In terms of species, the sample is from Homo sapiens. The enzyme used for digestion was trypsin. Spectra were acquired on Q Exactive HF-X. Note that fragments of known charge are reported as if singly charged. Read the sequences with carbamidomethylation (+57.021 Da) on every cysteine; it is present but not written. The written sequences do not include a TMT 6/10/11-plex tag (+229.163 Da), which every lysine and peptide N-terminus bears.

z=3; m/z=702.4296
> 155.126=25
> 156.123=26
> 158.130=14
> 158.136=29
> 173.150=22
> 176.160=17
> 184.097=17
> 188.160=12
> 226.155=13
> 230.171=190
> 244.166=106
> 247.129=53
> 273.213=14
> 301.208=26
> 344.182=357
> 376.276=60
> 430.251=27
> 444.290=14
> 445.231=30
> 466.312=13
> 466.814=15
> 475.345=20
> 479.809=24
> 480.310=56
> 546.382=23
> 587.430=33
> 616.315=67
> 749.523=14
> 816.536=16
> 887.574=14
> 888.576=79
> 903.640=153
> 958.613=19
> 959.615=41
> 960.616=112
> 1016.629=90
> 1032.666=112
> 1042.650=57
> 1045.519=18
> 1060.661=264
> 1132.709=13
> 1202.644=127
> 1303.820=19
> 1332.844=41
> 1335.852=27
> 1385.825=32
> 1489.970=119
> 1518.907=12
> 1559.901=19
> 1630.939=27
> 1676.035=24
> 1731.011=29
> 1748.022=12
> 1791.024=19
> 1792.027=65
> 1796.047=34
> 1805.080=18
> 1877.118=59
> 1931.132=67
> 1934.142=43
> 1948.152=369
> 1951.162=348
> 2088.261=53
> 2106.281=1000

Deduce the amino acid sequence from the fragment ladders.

Given a precursor m/z of 702.4296 and a charge of 3+, the neutral mass equals 2104.267 Da.

y ladder, read from the C-terminal end, beginning with water plus a proton (19.018):
y1 376.276: +357.258 = K(+229.16)
y2 475.345: +99.069 = V
y3 546.382: +71.037 = A
y4 903.640: +357.258 = K(+229.16)
y6 1132.709: +229.069 = a mass that would fit D + N
y7 1489.970: +357.261 = K(+229.16)
y? 1676.035: +186.065 = a mass that would fit W, or A + D, or E + G
y? 1805.080: +129.045 = E
From the final y ion to the whole peptide (MH+): 300.19 = A with the terminal +229.16

b fragments, read from the N-terminus, starting with one proton (1.007):
b1 301.208: +300.201 = A with the terminal +229.16
b2 430.251: +129.043 = E
b? 616.315: +186.064 = a mass that would fit W, or A + D, or E + G
b? 1202.644: +586.329 = a stretch of undetermined residues
b? 1559.901: +357.257 = K(+229.16)
b? 1630.939: +71.038 = A
From the last b ion to the whole peptide (MH+, less water): 456.32 = a mass that would fit K(+229.16) + V

Putting the steps together: AE[gap 186.064]K[gap 229.069]KAVK. This is not a full sequence.

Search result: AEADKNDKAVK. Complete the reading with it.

186.064 Da is AD, whose residues add up to 186.064.
229.069 Da is ND, whose residues add up to 229.070.
Its calculated mass is 2104.266 Da, and the precursor gives 2104.267.

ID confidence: very high
Peak annotations: intact tag 230.171, a1+ 273.213, b1+ 301.208, y1+ 376.276, b2+ 430.251, y2+ 475.345, y3+ 546.382, b4+ 616.315, y4+ 903.640, y6+ 1132.709, b7+ 1202.644, y7+ 1489.970, b8+ 1559.901, b9+ 1630.939, y9+ 1676.035, y10+ 1805.080